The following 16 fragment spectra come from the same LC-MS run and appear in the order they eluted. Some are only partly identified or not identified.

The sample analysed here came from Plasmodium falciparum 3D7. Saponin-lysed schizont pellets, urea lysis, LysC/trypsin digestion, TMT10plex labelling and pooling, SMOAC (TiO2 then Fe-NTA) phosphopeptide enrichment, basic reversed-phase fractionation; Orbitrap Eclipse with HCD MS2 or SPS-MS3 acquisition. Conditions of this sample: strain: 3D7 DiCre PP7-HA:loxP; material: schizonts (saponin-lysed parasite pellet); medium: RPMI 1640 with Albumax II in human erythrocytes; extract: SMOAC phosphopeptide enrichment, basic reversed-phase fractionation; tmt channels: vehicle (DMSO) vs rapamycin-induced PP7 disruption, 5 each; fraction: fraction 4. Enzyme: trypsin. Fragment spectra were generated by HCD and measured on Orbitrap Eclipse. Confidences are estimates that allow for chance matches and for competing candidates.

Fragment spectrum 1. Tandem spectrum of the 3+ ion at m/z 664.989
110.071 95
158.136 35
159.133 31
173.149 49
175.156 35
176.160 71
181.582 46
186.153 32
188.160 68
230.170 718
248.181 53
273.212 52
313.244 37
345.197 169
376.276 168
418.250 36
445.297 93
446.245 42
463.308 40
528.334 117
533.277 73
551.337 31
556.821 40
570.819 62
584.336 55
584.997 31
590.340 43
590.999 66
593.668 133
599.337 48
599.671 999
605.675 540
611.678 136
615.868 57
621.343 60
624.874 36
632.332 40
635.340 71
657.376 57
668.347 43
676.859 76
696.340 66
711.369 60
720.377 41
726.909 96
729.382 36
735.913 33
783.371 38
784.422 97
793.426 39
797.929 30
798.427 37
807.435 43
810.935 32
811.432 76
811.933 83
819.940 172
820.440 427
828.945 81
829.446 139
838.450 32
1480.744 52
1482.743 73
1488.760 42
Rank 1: (tmt)-DTSYSK(tmt)ET(ph)S(ph)K(tmt)
Estimated confidence: probable, 90%
Monoisotopic mass: 1991.9463 Da
Explained intensity: 26%
Explained peaks: 230.170 cleaved tag, 345.197 b(1), 376.276 y(1), 418.250 a(2), 445.297 y(2)-H3PO4, 446.245 b(2), 533.277 b(3), 570.819 b(6) 2+, 632.332 precursor-H3PO4 3+, 635.340 b(7) 2+, 668.347 a(4), 676.859 b(8)-H3PO4 2+, 696.340 b(4), 783.371 b(5)

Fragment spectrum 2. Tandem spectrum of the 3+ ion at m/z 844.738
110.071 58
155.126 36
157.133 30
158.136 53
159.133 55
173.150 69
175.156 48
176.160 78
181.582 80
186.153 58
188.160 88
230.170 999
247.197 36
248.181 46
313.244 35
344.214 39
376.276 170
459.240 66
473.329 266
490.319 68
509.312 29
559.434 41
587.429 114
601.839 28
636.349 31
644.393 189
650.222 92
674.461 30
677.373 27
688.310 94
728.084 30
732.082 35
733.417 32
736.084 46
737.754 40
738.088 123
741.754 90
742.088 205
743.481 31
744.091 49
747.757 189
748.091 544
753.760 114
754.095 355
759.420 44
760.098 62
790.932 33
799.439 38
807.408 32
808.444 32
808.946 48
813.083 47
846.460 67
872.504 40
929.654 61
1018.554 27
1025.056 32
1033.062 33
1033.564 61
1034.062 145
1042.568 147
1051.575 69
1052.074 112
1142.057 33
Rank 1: (tmt)-NDNDIMNS(ph)NK(tmt)ENDNK(tmt)
Estimated confidence: probable, 90%
Monoisotopic mass: 2531.1932 Da
Explained intensity: 24%
Explained peaks: 230.170 cleaved tag, 344.214 b(1), 376.276 y(1), 459.240 b(2), 490.319 y(2), 688.310 b(4)

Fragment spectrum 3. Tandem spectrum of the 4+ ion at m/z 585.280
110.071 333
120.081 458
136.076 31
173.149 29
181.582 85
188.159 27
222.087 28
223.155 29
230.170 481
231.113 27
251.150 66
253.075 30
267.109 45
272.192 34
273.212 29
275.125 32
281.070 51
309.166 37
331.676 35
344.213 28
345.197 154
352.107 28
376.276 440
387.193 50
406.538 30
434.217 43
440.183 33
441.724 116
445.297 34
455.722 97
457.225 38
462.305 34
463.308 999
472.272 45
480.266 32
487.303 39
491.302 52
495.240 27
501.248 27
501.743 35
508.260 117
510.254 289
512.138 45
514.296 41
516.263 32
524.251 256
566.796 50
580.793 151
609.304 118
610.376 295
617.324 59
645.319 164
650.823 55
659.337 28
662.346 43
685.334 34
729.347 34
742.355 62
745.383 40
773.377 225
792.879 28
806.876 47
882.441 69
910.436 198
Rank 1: (tmt)-DYHQHHLGT(ph)SNEFSK(tmt)
Estimated confidence: favoured, 80%
Not ruled out: (tmt)-DYHQHHLGTS(ph)NEFSK(tmt) [outside chance, 20%]
Explained peaks, assuming the first: 110.071 imm. H, 120.081 imm. F, 136.076 imm. Y, 223.155 y(2)-H2O 2+, 230.170 cleaved tag, 251.150 int. HL, 275.125 int. HH, 345.197 b(1), 376.276 y(1), 387.193 b(4) 2+, 406.538 b(8) 3+, 445.297 y(2)-H2O, 455.722 b(5) 2+, 463.308 y(2), 480.266 a(2), 508.260 b(2), 512.138 int. T(ph)SNE, 524.251 b(6) 2+, 580.793 b(7) 2+, 609.304 b(8) 2+, 610.376 y(3), 617.324 a(3), 645.319 b(3), 650.823 b(9)-H3PO4 2+, 745.383 a(4), 773.377 b(4), 882.441 a(5), 910.436 b(5)

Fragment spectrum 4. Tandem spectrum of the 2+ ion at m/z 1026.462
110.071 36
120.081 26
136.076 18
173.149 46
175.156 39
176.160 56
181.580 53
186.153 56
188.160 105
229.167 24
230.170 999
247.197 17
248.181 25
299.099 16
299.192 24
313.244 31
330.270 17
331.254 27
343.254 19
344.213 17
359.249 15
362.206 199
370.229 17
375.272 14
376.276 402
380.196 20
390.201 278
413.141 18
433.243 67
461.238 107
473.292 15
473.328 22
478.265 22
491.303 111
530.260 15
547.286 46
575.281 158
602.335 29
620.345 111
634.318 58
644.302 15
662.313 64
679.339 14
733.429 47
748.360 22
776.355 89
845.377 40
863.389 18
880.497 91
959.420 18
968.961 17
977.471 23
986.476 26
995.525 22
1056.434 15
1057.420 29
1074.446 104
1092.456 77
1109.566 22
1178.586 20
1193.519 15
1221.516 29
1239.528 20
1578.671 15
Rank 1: (tmt)-C(cam)ANSNS(ph)NDFIEDK(tmt)
Estimated confidence: secure, 99%
Monoisotopic mass: 2050.9073 Da
Explained intensity: 77%
Explained peaks: 120.081 imm. F, 230.170 cleaved tag, 359.249 y(1)-NH3, 362.206 a(1), 376.276 y(1), 390.201 b(1), 433.243 a(2), 461.238 b(2), 473.292 y(2)-H2O, 491.303 y(2), 547.286 a(3), 575.281 b(3), 602.335 y(3)-H2O, 620.345 y(3), 634.318 a(4), 644.302 b(4)-H2O, 662.313 b(4), 733.429 y(4), 748.360 a(5), 776.355 b(5), 845.377 b(6)-H3PO4, 880.497 y(5), 959.420 b(7)-H3PO4, 977.471 precursor-H3PO4 2+, 995.525 y(6), 1074.446 b(8)-H3PO4, 1109.566 y(7), 1178.586 y(8)-H3PO4, 1221.516 b(9)-H3PO4, 1578.671 b(12)-H3PO4

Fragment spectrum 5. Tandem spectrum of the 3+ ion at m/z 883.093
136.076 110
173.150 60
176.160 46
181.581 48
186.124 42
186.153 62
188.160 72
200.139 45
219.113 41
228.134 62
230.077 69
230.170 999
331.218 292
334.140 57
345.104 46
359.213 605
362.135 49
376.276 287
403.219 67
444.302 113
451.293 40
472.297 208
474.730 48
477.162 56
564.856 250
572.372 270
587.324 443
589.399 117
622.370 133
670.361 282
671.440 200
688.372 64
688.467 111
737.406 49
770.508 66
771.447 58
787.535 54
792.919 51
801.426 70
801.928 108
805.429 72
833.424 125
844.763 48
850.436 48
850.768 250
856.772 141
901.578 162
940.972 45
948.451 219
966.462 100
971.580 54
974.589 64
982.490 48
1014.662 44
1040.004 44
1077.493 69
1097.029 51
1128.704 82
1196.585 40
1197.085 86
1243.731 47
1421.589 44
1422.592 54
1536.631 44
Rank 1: (tmt)-EIDT(ph)YDENDDNINVVGRK(tmt)
Estimated confidence: secure, 99%
Monoisotopic mass: 2646.2580 Da
Explained intensity: 76%
Explained peaks: 136.076 imm. Y, 200.139 int. NI-CO, 228.134 int. NI, 230.077 int. ND, 230.170 cleaved tag, 331.218 a(1), 345.104 int. NDD, 359.213 b(1), 376.276 y(1), 444.302 a(2), 451.293 y(6) 2+, 472.297 b(2), 564.856 y(8) 2+, 572.372 y(3)-NH3, 587.324 b(3), 589.399 y(3), 622.370 y(9) 2+, 670.361 b(4)-H3PO4, 671.440 y(4)-NH3, 688.467 y(4), 770.508 y(5)-NH3, 787.535 y(5), 792.919 y(12)-NH3 2+, 801.426 y(12) 2+, 801.928 y(12) 2+ isotope, 833.424 b(5)-H3PO4, 850.436 precursor-H3PO4 3+, 901.578 y(6), 948.451 b(6)-H3PO4, 1014.662 y(7), 1077.493 b(7)-H3PO4, 1128.704 y(8), 1243.731 y(9), 1421.589 b(10)-H3PO4, 1422.592 b(10)-H3PO4 isotope

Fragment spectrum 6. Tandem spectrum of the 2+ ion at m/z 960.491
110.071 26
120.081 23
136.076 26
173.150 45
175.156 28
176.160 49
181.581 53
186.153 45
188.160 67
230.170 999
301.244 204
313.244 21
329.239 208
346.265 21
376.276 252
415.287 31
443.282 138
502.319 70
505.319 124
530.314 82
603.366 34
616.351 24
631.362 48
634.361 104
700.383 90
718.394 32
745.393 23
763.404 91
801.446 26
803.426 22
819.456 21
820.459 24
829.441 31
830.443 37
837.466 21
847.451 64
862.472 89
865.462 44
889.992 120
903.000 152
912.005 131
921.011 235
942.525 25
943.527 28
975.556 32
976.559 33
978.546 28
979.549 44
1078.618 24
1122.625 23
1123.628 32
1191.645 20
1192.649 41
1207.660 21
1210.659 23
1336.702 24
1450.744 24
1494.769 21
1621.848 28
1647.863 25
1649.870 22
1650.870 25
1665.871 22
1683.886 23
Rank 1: (tmt)-VNSTS(ph)FIVEEEK(tmt)
Estimated confidence: secure, 98%
Monoisotopic mass: 1918.9695 Da
Explained intensity: 62%
Explained peaks: 120.081 imm. F, 230.170 cleaved tag, 301.244 a(1), 329.239 b(1), 376.276 y(1), 415.287 a(2), 443.282 b(2), 502.319 a(3), 505.319 y(2), 530.314 b(3), 603.366 a(4), 616.351 y(3)-H2O, 631.362 b(4), 634.361 y(3), 700.383 b(5)-H3PO4, 745.393 y(4)-H2O, 763.404 y(4), 847.451 b(6)-H3PO4, 862.472 y(5), 975.556 y(6), 976.559 y(6) isotope, 1122.625 y(7), 1123.628 y(7) isotope, 1191.645 y(8)-H3PO4

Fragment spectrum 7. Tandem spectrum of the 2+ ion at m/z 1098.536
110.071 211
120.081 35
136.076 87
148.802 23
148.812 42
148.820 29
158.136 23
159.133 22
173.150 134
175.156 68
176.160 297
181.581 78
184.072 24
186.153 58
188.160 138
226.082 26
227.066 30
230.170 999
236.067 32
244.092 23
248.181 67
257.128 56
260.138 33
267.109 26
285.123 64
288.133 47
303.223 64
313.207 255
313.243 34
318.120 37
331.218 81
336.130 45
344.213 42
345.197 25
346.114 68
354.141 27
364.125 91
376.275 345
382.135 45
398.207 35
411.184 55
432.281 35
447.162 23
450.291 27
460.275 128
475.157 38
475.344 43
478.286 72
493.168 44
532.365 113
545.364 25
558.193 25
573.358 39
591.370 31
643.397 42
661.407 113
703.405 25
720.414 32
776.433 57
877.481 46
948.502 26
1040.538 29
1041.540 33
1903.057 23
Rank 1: (tmt)-TFLENNQY(ph)TDEGVK(tmt)
Estimated confidence: probable, 95%
Monoisotopic mass: 2195.0553 Da
Explained intensity: 48%
Explained peaks: 120.081 imm. F, 136.076 imm. Y, 230.170 cleaved tag, 303.223 a(1), 331.218 b(1), 376.275 y(1), 450.291 a(2), 460.275 b(2)-H2O, 475.344 y(2), 478.286 b(2), 532.365 y(3), 573.358 b(3)-H2O, 591.370 b(3), 643.397 y(4)-H2O, 661.407 y(4), 720.414 b(4), 776.433 y(5), 877.481 y(6), 948.502 b(6)

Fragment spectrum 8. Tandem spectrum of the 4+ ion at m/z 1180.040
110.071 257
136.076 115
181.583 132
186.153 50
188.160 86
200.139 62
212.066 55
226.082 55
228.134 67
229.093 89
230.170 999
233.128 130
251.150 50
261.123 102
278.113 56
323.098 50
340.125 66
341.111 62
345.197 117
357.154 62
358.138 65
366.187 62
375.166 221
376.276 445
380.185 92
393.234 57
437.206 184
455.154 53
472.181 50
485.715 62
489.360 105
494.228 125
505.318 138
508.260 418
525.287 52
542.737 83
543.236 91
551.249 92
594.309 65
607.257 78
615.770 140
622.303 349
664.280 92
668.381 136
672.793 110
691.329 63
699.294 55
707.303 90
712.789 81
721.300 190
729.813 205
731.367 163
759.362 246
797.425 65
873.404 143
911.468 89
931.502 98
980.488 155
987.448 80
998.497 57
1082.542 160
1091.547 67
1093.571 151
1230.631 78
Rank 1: (tmt)-YDNHNNNENNLINPYNLEQNNQTFNQHIS(ph)NEYEK(tmt)
Estimated confidence: secure, 98%
Monoisotopic mass: 4716.1308 Da
Explained intensity: 81%
Explained peaks: 110.071 imm. H, 136.076 imm. Y, 200.139 int. NL-CO, 228.134 int. NL, 229.093 int. NN, 230.170 cleaved tag, 233.128 int. PY-CO, 251.150 int. HI, 261.123 int. PY, 278.113 int. YN, 340.125 int. NNE-H2O, 357.154 int. QNN, 358.138 int. NNE, 375.166 int. NPY, 376.276 y(1), 380.185 b(4) 2+, 393.234 b(1), 437.206 b(5) 2+, 472.181 int. NNNE, 485.715 b(6)-NH3 2+, 494.228 b(6) 2+, 505.318 y(2), 508.260 b(2), 542.737 b(7)-NH3 2+, 543.236 b(7)-NH3 2+ isotope, 551.249 b(7) 2+, 594.309 a(3), 607.257 b(8)-NH3 2+, 615.770 b(8) 2+, 622.303 b(3), 664.280 b(9)-NH3 2+, 668.381 y(3), 672.793 b(9) 2+, 721.300 b(10)-NH3 2+, 729.813 b(10) 2+, 731.367 a(4), 759.362 b(4), 797.425 y(4), 873.404 b(5), 911.468 y(5), 980.488 y(6)-H3PO4, 987.448 b(6), 1093.571 y(7)-H3PO4, 1230.631 y(8)-H3PO4

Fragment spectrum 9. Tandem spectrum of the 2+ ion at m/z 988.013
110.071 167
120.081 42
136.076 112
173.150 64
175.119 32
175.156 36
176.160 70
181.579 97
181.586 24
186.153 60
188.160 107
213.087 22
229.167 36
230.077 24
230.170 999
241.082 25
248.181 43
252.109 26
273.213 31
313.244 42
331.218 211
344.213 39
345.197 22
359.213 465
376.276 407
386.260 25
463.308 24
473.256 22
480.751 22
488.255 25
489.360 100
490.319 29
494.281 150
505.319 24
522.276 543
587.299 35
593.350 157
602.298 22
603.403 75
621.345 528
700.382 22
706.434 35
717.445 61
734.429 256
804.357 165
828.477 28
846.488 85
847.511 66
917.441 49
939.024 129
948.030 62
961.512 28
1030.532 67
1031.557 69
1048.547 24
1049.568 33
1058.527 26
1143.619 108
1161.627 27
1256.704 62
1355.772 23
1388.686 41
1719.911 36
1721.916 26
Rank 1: (tmt)-EYVILS(ph)DENNIK(tmt)
Estimated confidence: secure, 99%
Monoisotopic mass: 1974.0117 Da
Explained intensity: 74%
Explained peaks: 136.076 imm. Y, 230.170 cleaved tag, 331.218 a(1), 359.213 b(1), 376.276 y(1), 489.360 y(2), 494.281 a(2), 522.276 b(2), 593.350 a(3), 603.403 y(3), 621.345 b(3), 706.434 a(4), 717.445 y(4), 734.429 b(4), 828.477 y(5)-H2O, 846.488 y(5), 847.511 b(5), 939.024 precursor-H3PO4 2+, 961.512 y(6), 1030.532 y(7)-H3PO4, 1031.557 b(7)-H3PO4, 1143.619 y(8)-H3PO4, 1256.704 y(9)-H3PO4, 1355.772 y(10)-H3PO4, 1388.686 b(10)-H3PO4

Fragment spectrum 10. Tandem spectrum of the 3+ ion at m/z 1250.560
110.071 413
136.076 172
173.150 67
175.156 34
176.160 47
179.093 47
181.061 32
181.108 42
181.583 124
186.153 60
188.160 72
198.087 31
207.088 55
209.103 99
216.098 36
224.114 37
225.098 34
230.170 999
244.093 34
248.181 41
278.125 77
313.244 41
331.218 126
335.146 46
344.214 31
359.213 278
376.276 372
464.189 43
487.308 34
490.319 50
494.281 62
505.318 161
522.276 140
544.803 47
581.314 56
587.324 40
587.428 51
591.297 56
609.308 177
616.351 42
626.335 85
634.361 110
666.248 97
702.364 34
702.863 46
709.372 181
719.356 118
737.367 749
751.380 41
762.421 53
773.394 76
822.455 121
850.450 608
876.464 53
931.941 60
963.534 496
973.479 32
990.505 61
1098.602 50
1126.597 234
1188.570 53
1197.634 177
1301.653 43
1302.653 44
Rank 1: (tmt)-EYSQILYAHS(ph)QESDINYIS(ph)ENNQEEK(tmt)
Estimated confidence: probable, 90%
Not ruled out: (tmt)-EYSQILYAHSQES(ph)DINYIS(ph)ENNQEEK(tmt) [outside chance, 5%]
Monoisotopic mass: 3748.6589 Da
Explained intensity: 83%
Explained peaks, assuming the first: 110.071 imm. H, 136.076 imm. Y, 181.108 int. AH-CO, 198.087 int. SQ-H2O, 209.103 int. AH, 216.098 int. SQ, 230.170 cleaved tag, 244.093 int. EN, 331.218 a(1), 359.213 b(1), 376.276 y(1), 487.308 y(2)-H2O, 494.281 a(2), 505.318 y(2), 522.276 b(2), 581.314 a(3), 591.297 b(3)-H2O, 609.308 b(3), 616.351 y(3)-H2O, 634.361 y(3), 702.364 b(10)-H3PO4 2+, 702.863 b(10)-H3PO4 2+ isotope, 709.372 a(4), 719.356 b(4)-H2O, 737.367 b(4), 762.421 y(4), 822.455 a(5), 850.450 b(5), 876.464 y(5), 931.941 b(14)-H3PO4 2+, 963.534 b(6), 973.479 y(6)-NH3, 990.505 y(6), 1098.602 a(7), 1126.597 b(7), 1188.570 y(8)-H3PO4, 1197.634 b(8), 1301.653 y(9)-H3PO4, 1302.653 y(9)-H3PO4 isotope

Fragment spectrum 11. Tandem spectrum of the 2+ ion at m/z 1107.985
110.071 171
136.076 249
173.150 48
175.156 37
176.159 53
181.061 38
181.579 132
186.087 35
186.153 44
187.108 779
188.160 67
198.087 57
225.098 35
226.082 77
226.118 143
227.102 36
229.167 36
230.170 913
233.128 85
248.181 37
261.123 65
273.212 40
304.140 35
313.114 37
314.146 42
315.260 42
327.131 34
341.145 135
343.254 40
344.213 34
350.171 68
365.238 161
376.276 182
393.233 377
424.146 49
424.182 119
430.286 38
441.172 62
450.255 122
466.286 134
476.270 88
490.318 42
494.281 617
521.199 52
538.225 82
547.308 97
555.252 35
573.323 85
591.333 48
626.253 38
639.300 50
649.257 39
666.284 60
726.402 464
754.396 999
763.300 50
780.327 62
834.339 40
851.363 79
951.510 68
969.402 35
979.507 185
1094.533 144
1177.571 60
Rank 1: (tmt)-YTPYPQDT(ph)NQNAYYPA
Estimated confidence: secure, 98%
Monoisotopic mass: 2213.9510 Da
Explained intensity: 71%
Explained peaks: 136.076 imm. Y, 186.087 int. NA, 187.108 y(2), 226.118 int. PQ, 230.170 cleaved tag, 233.128 int. PY-CO, 261.123 int. PY, 314.146 int. QNA, 341.145 int. PQD, 350.171 y(3), 365.238 a(1), 393.233 b(1), 466.286 a(2), 476.270 b(2)-H2O, 494.281 b(2), 573.323 b(3)-H2O, 591.333 b(3), 726.402 a(4), 754.396 b(4), 951.510 a(6), 979.507 b(6), 1094.533 b(7), 1177.571 b(8)-H3PO4

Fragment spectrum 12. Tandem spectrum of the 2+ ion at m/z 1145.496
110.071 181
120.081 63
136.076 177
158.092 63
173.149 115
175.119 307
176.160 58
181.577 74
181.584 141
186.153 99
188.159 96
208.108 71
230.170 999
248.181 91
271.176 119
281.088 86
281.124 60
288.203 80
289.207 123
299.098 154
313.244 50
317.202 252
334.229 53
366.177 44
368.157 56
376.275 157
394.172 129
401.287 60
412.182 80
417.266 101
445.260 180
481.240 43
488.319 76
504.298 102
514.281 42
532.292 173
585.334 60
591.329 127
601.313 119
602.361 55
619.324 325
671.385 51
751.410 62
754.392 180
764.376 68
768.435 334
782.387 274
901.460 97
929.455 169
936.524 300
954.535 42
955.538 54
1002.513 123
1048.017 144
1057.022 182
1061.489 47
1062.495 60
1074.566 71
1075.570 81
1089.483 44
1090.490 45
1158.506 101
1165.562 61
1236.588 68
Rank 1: (tmt)-SQSSYFC(cam)S(ph)PAPS(ph)NSILR
Estimated confidence: secure, 99%
Monoisotopic mass: 2288.9741 Da
Explained intensity: 66%
Explained peaks: 120.081 imm. F, 136.076 imm. Y, 158.092 y(1)-NH3, 175.119 y(1), 230.170 cleaved tag, 271.176 y(2)-NH3, 288.203 y(2), 289.207 a(1), 317.202 b(1), 401.287 y(3), 417.266 a(2), 445.260 b(2), 488.319 y(4), 504.298 a(3), 514.281 b(3)-H2O, 532.292 b(3), 585.334 y(5)-NH3, 591.329 a(4), 601.313 b(4)-H2O, 602.361 y(5), 619.324 b(4), 671.385 y(6)-H3PO4, 754.392 a(5), 764.376 b(5)-H2O, 768.435 y(7)-H3PO4, 782.387 b(5), 901.460 a(6), 929.455 b(6), 936.524 y(9)-H3PO4, 1061.489 a(7), 1062.495 a(7) isotope, 1089.483 b(7), 1090.490 b(7) isotope, 1158.506 b(8)-H3PO4

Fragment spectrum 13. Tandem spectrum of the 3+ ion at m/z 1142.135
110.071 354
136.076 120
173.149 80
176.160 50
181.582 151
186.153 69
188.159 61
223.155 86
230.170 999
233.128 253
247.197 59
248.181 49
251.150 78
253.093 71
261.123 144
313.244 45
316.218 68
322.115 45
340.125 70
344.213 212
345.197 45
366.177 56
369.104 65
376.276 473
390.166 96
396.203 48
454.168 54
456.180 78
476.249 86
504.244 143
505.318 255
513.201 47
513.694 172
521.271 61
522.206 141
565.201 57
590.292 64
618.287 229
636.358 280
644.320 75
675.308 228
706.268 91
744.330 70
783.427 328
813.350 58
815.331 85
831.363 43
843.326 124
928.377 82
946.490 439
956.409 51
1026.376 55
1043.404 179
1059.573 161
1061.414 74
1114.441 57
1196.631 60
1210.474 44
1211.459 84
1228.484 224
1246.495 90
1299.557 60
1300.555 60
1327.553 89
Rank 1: (tmt)-NC(cam)NGS(ph)SDDANVPY(ph)ENSDHLYFMEK(tmt)
Estimated confidence: uncertain, 40%
Not ruled out: (tmt)-NC(cam)NGSS(ph)DDANVPY(ph)ENSDHLYFMEK(tmt) [outside chance, 30%]; (tmt)-NC(cam)NGS(ph)SDDANVPYENS(ph)DHLYFMEK(tmt) [outside chance, 15%]; (tmt)-NC(cam)NGSS(ph)DDANVPYENS(ph)DHLYFMEK(tmt) [outside chance, 10%]
Explained peaks, assuming the first: 110.071 imm. H, 136.076 imm. Y, 223.155 int. HL-CO, 230.170 cleaved tag, 251.150 int. HL, 253.093 int. DH, 316.218 a(1), 322.115 int. SDH-H2O, 340.125 int. SDH, 344.213 b(1), 366.177 int. DHL, 376.276 y(1), 454.168 int. NSDH, 476.249 a(2), 504.244 b(2), 505.318 y(2), 590.292 a(3), 618.287 b(3), 636.358 y(3), 675.308 b(4), 744.330 b(5)-H3PO4, 783.427 y(4), 831.363 b(6)-H3PO4, 946.490 y(5), 1059.573 y(6), 1061.414 b(8)-H3PO4, 1196.631 y(7), 1246.495 b(10)-H3PO4

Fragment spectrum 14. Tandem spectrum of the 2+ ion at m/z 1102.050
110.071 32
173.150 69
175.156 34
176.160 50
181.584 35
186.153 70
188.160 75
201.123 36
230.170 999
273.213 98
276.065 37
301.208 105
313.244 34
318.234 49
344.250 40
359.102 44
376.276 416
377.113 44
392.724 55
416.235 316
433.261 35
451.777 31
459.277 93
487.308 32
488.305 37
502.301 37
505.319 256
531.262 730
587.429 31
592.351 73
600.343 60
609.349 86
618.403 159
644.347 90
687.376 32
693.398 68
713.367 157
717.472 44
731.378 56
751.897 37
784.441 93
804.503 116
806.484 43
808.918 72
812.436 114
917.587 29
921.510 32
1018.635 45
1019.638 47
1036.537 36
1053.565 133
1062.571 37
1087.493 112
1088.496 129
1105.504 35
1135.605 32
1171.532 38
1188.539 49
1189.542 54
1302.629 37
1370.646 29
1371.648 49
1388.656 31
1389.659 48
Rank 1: (tmt)-ADDIS(ph)VC(cam)DTISVIEK(tmt)
Estimated confidence: probable, 85%
Not ruled out: (tmt)-ADDISVC(cam)DT(ph)ISVIEK(tmt) [outside chance, 15%]
Monoisotopic mass: 2202.0897 Da
Explained intensity: 70%
Explained peaks, assuming the first: 201.123 int. IS, 230.170 cleaved tag, 273.213 a(1), 276.065 int. C(cam)D, 301.208 b(1), 359.102 int. C(cam)DT-H2O, 376.276 y(1), 377.113 int. C(cam)DT, 416.235 b(2), 487.308 y(2)-H2O, 505.319 y(2), 531.262 b(3), 618.403 y(3), 644.347 b(4), 713.367 b(5)-H3PO4, 717.472 y(4), 804.503 y(5), 812.436 b(6)-H3PO4, 917.587 y(6), 1018.635 y(7), 1019.638 y(7) isotope, 1087.493 b(8)-H3PO4, 1088.496 b(8)-H3PO4 isotope, 1188.539 b(9)-H3PO4, 1189.542 b(9)-H3PO4 isotope, 1388.656 b(11)-H3PO4, 1389.659 b(11)-H3PO4 isotope

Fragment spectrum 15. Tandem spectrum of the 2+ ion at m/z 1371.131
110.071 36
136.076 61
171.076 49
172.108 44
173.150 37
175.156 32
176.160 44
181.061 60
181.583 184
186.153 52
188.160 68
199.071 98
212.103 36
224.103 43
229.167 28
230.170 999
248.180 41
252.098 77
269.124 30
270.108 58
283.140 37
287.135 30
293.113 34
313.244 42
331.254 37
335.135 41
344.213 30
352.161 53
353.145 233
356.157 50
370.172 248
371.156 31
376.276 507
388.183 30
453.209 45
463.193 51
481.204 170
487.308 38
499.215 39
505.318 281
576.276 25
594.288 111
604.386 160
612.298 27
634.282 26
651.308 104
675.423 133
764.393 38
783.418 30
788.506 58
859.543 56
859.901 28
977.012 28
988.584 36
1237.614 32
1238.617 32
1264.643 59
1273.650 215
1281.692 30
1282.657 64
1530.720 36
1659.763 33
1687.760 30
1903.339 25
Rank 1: (ac)-S(ph)SATQLGIS(ph)EREYEEALAVEK(tmt)
Estimated confidence: outside chance, 35%
Not ruled out: (ac)-SS(ph)ATQLGIS(ph)EREYEEALAVEK(tmt) [outside chance, 30%]; (ac)-SSAT(ph)QLGIS(ph)EREYEEALAVEK(tmt) [outside chance, 10%]; (ac)-S(ph)SATQLGISEREY(ph)EEALAVEK(tmt) [outside chance, 10%]
Explained peaks, assuming the first: 136.076 imm. Y, 199.071 b(2)-H3PO4, 230.170 cleaved tag, 270.108 b(3)-H3PO4, 371.156 b(4)-H3PO4, 376.276 y(1), 388.183 int. SATQ, 487.308 y(2)-H2O, 499.215 b(5)-H3PO4, 505.318 y(2), 604.386 y(3), 612.298 b(6)-H3PO4, 675.423 y(4), 783.418 y(11) 2+, 788.506 y(5), 859.543 y(6), 988.584 y(7)

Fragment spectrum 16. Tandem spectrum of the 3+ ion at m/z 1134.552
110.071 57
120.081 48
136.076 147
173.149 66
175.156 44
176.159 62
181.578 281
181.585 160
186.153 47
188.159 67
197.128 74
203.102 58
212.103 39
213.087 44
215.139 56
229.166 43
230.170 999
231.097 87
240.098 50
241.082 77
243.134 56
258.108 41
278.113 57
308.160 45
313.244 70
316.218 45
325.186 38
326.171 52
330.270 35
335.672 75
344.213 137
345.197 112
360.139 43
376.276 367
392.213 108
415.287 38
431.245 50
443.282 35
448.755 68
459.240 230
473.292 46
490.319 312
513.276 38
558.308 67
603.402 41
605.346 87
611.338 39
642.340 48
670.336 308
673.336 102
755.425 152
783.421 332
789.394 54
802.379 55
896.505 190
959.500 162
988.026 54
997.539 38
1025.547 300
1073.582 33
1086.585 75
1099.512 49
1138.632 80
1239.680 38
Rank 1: (tmt)-DNPNILEITEEQIYNSELGIS(ph)DDNK(tmt)
Estimated confidence: secure, 98%
Monoisotopic mass: 3400.6329 Da
Explained intensity: 67%
Explained peaks: 136.076 imm. Y, 197.128 int. IT-H2O, 203.102 int. TE-CO, 212.103 int. NP, 213.087 int. TE-H2O, 215.139 int. IT, 230.170 cleaved tag, 231.097 int. TE, 240.098 int. EQ-H2O, 243.134 int. LE, 258.108 int. EQ, 278.113 int. YN, 325.186 int. PNI, 345.197 b(1), 360.139 int. TEE, 376.276 y(1), 431.245 a(2), 459.240 b(2), 473.292 y(2)-NH3, 490.319 y(2), 605.346 y(3), 642.340 a(4), 670.336 b(4), 755.425 a(5), 783.421 b(5), 789.394 y(5)-H3PO4, 896.505 b(6), 959.500 y(7)-H3PO4, 1025.547 b(7), 1138.632 b(8), 1239.680 b(9)